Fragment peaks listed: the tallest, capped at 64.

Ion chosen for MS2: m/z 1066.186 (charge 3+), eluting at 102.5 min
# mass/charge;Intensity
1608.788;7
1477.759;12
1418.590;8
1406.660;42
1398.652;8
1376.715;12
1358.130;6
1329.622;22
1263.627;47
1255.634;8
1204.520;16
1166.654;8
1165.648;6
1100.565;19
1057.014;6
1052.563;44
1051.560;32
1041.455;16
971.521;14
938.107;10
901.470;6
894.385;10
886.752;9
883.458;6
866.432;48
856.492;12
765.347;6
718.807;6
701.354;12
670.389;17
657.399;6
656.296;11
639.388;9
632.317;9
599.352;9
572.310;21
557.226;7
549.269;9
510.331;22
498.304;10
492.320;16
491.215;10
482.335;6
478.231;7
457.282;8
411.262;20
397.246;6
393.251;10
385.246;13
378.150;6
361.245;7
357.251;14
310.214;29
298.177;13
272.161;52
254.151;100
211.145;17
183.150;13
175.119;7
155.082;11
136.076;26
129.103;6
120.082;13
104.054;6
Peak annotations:
361.245 y3
498.304 y4
599.352 y5
670.389 y6
856.492 y8
971.521 y9
1100.565 y10
1263.627 y11
632.317 y11 2+
1376.715 y12
1477.759 y13
1608.788 y14
1329.622 y23 2+
1358.130 y24 2+
1406.660 y25 2+
272.161 b3
385.246 b4
129.103 y1-H2O
254.151 b3-H2O
357.251 a4
155.082 internal PG
183.150 internal LP-CO
211.145 internal LP
411.262 internal SLLP
478.231 internal PGPPE
549.269 internal PGPPEA
104.054 immonium M
120.082 immonium F
136.076 immonium Y
Putative peptide: ASLLPGPPEASEEFYMTIYEDSVATHLTK (0.99)
Modified residues: none
Intensity explained: 55%
From protein: Diacylglycerol kinase eta (DGKH, Q86XP1)
Neutral mass: 3195.536 Da
Order not fixed by the main ion series: A1-L3, P7-Y15, S22-V23, L27-K29

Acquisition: The sample material stems from Homo sapiens. Recorded for this sample: material: bladder tissue; method: LC-MS/MS, Q Exactive HF. The proteins were cleaved with trypsin. Fragmented using HCD.